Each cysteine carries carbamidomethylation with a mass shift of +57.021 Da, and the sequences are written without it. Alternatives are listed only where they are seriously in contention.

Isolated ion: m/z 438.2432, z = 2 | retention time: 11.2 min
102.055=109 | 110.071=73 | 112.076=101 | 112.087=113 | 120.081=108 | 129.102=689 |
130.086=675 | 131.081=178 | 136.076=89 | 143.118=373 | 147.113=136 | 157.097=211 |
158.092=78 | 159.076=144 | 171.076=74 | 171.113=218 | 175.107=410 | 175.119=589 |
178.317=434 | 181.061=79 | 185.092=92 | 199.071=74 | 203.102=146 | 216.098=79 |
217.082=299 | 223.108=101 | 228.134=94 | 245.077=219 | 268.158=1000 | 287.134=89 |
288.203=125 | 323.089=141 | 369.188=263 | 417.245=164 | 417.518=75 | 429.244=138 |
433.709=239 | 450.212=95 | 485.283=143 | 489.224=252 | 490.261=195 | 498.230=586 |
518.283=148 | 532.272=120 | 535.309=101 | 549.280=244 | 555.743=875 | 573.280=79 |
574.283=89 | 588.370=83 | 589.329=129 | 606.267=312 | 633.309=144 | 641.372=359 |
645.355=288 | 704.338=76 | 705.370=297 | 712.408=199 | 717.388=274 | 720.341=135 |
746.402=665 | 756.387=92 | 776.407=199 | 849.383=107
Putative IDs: {"VAGVVM[+15.9949]QR": "99%"}
Modifications: oxidation on M6
Elemental formula: C36H66N12O11S
Monoisotopic mass: 874.4695 Da
Error: +2.7 ppm
Intensity explained: 21%
Bonds covered: 6 of 7
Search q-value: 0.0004
Fragment annotation: [(112.087, "immonium R-NH3"), (143.118, "a2"), (158.092, "y1-NH3"), (171.113, "b2"), (175.119, "y1"), (228.134, "b3"), (450.212, "y3"), (485.283, "y4-CH4SO"), (549.280, "y4"), (641.372, "y6-CH4SO"), (705.370, "y6"), (712.408, "y7-CH4SO"), (776.407, "y7")]
Likely interfering peptide: SAGAVSVER/2 at m/z 438.23, with b2 159.076, b3 216.098, b4 287.134, y4 490.261, y5 589.329, y7 717.388

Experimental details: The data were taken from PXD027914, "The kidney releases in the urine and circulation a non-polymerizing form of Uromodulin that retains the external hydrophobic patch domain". Sample conditions: organism: Homo sapiens; method: Orbitrap Fusion Lumos, trypsin digest, EThcD. For digestion, trypsin was used. Fragmentation used: HCD.